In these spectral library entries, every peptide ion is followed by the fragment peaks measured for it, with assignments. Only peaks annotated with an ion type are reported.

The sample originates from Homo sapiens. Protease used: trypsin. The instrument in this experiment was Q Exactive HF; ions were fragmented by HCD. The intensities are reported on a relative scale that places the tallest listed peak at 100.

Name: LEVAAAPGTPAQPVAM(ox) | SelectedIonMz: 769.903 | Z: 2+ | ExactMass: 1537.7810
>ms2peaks
  101.07; 10 [immonium Q]
  166.05; 40 [y1+]
  173.09; 15 [y2-CH4SO+]
  214.12; 13 [int(AAA)]
  215.14; 11 [a2+]
  237.09; 81 [y2+]
  242.15; 10 [int(VAA)]
  243.13; 32 [b2+]
  268.17; 25 [int(PVA)]
  297.16; 31 [int(PAQ)]
  300.16; 7 [int(EVA)]
  342.20; 23 [b3+]
  353.18; 9 [int(PGTP)]
  371.19; 11 [int(EVAA)]
  413.24; 12 [b4+]
  424.22; 12 [int(PGTPA)]
  433.21; 100 [y4+]
  484.28; 20 [b5+]
  493.28; 9 [int(PAQPV)]
  527.32; 7 [a6+]
  552.28; 45 [int(PGTPAQ)]
  555.32; 17 [b6+]
  561.27; 9 [y5+]
  564.32; 9 [int(PAQPVA)]
  729.36; 33 [y7+]
  810.44; 8 [b9+]
  984.49; 39 [y10+]
Reliability: very strong, 99%

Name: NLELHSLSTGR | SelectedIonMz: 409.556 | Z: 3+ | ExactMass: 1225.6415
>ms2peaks
  102.06; 7 [immonium E]
  110.07; 43 [immonium H]
  158.09; 14 [y1-NH3+]
  175.12; 100 [y1+]
  200.14; 19 [a2+]
  232.14; 8 [y2+]
  333.19; 11 [y3+]
  370.20; 7 [y7-H2O++]
  379.20; 25 [y7++]
  420.22; 29 [y4+]
  491.26; 11 [y9-H2O++]
  533.31; 8 [y5+]
  620.34; 28 [y6+]
Reliability: very strong, 99%

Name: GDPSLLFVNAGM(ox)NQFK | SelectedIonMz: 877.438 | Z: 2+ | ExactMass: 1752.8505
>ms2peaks
  101.07; 34 [immonium Q]
  120.08; 100 [immonium F]
  129.10; 36 [y1-H2O+]
  130.09; 25 [y1-NH3+]
  147.11; 43 [y1+]
  280.17; 32 [int(PSL-H2O)]
  294.18; 15 [y2+]
  298.18; 44 [int(PSL)]
  339.13; 14 [b4-H2O+]
  411.26; 17 [int(PSLL)]
  452.21; 30 [b5-H2O+]
  470.22; 39 [b5+]
  558.33; 21 [int(PSLLF)]
  583.31; 51 [b6+]
  676.34; 17 [y6-CH4SO+]
  730.37; 23 [b7+]
  740.34; 24 [y6+]
  811.38; 25 [y7+]
  925.42; 59 [y8+]
  1024.49; 46 [y9+]
  1107.57; 42 [y10-CH4SO+]
  1171.56; 53 [y10+]
  1284.66; 29 [y11+]
Reliability: very strong, 99%

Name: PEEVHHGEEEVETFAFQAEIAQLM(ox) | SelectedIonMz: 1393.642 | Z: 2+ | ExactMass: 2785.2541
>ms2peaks
  101.07; 8 [immonium Q]
  120.08; 8 [immonium F]
  166.05; 44 [y1+]
  200.10; 30 [int(QA)]
  242.15; 8 [int(QL)]
  276.14; 11 [int(FQ)]
  279.14; 100 [y2+]
  313.19; 39 [int(IAQ)]
  329.15; 12 [int(QAE)]
  347.17; 14 [int(AFQ)]
  389.19; 29 [y3-H2O+]
  390.17; 29 [y3-NH3+]
  407.20; 33 [y3+]
  442.23; 13 [int(QAEI)]
  476.22; 8 [int(FQAE)]
  478.23; 42 [y4+]
  591.32; 22 [y5+]
  592.28; 14 [b5+]
  729.33; 22 [b6+]
  751.83; 8 [b13++]
  816.35; 12 [b14-H2O++]
  825.36; 13 [b14++]
  860.88; 44 [b15++]
  915.40; 13 [b8+]
  934.41; 22 [b16++]
  998.45; 39 [b17++]
  1024.96; 9 [b18-H2O++]
  1025.45; 14 [b18-NH3++]
  1033.96; 38 [b18++]
  1044.43; 14 [b9+]
  1089.48; 9 [b19-H2O++]
  1089.98; 18 [b19-NH3++]
  1098.49; 80 [b19++]
  1146.50; 9 [b20-NH3++]
  1155.03; 38 [b20++]
  1173.49; 22 [b10+]
  1182.03; 12 [b21-NH3++]
  1190.55; 26 [b21++]
  1254.58; 23 [b22++]
  1272.56; 26 [b11+]
  1311.11; 12 [b23++]
  1311.61; 23 [b23++ isotope]
  1385.11; 9 [precursor-NH3++]
  1401.59; 26 [b12+]
  1484.63; 12 [b13-H2O+]
  1502.64; 10 [b13+]
  1631.69; 11 [b14-H2O+]
  1649.72; 25 [b14+]
  1720.75; 26 [b15+]
  1867.82; 22 [b16+]
  1995.87; 15 [b17+]
Reliability: very strong, 99%